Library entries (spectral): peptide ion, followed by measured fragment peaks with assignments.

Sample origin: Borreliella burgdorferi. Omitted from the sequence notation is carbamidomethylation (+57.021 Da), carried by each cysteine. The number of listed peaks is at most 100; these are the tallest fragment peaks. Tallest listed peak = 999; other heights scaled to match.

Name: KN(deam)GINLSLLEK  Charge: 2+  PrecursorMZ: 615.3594
86.097 163 immonium L/I
101.107 51 a1
129.102 999 y1-H2O
130.086 279 y1-NH3
141.102 95
147.113 512 y1
147.765 51
147.784 62
147.793 42
169.097 73
175.119 81
178.211 71
186.124 139
197.165 80
199.181 74
204.135 137
215.139 66
224.176 38
226.119 52 b2-H2O
227.176 95
240.135 139
243.134 71
244.130 58 b2
258.145 434 y2-H2O
270.146 40
276.156 371 y2
283.141 58 b3-H2O
284.125 48 b3-NH3
301.151 66 b3
315.167 85 int(NLS)
333.178 65
337.151 61
355.162 47
357.214 93
375.235 42
389.241 311 y3
398.241 121 int(GINL)
407.246 53
412.184 133
412.238 49 b8-H2O++
414.235 81 b4
430.195 77
437.754 61
441.254 63
446.263 95
454.783 63
487.218 45
488.320 74
495.268 60
502.325 197 y4
522.328 87
527.319 41
540.279 52
550.839 175
559.346 85
583.845 122
592.850 82
597.299 154
597.348 74
598.335 62
599.349 48
606.355 831 p-H2O++
607.347 113
617.363 157
653.364 87
665.361 40
672.432 49
682.392 52
692.372 77
693.364 47
700.399 72 a7
710.385 334 b7-H2O
712.431 53
728.396 235 b7
743.506 48
746.406 288
751.339 129
766.447 58
795.471 55
800.527 130
813.488 45 a8
815.336 88
823.468 217 b8-H2O
839.433 64
841.481 224 b8
858.532 132
864.425 46
874.501 290
897.543 87
915.552 196
928.419 47
936.553 113 b9-H2O
952.512 47
954.563 182 b9
970.525 42
989.528 730
1008.572 39
1065.595 103 b10-H2O
1083.608 99 b10
1102.614 308
Reliability: near certain

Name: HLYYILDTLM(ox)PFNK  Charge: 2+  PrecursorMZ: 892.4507
110.071 460 immonium H
120.081 284 immonium F
129.102 571 y1-H2O
130.086 134 y1-NH3
136.076 302 immonium Y
143.118 91
147.113 200 y1
167.081 59
173.128 102
174.055 133
175.119 152
178.209 608
199.108 71
199.181 560
200.139 153
201.123 204
212.103 195
215.140 72
216.098 71
223.155 580 a2
226.119 175
227.103 90
227.175 284
228.135 116
229.119 160
230.149 74
235.108 70
240.134 112
244.093 69
244.129 65 y2-NH3
244.166 108
245.127 61
251.150 688 b2
258.144 81
261.156 120 y2
306.110 80
307.144 61
315.203 78
341.146 173
341.182 68
357.178 63
363.200 188
396.204 267 b3-H2O
414.214 187 b3
454.231 65
459.292 63
488.253 79 y4-NH3
505.277 441 y4
526.263 64
577.278 108 b4
583.285 343
588.311 75 y5-CH4SO
652.310 100 y5
690.362 150 b5
730.353 339
765.398 74 y6
847.941 61
848.453 78
859.396 115
860.398 135
874.452 140
875.433 367
917.470 93 y8-CH4SO
918.473 123 b7
973.440 376
981.468 95 y8
997.516 80
1019.523 97 b8
1030.554 109 y9-CH4SO
1032.562 62
1043.591 82
1088.467 386
1094.552 101 y9
1096.586 59
1103.606 93
1104.606 168
1112.983 67
1114.591 86 b9-H2O
1143.643 75 y10-CH4SO
1178.648 113
1205.541 71
1206.552 72
1207.634 67 y10
1215.639 110 b10-CH4SO
1242.669 87
1251.529 267
1270.663 127
1279.640 80 b10
1306.703 118 y11-CH4SO
1344.717 83
1353.624 69
1452.576 115
1469.586 169
1469.768 257 y12-CH4SO
1533.766 185 y12
1539.611 79
1555.610 97
1556.623 999
1669.699 184
1695.882 61
Reliability: very likely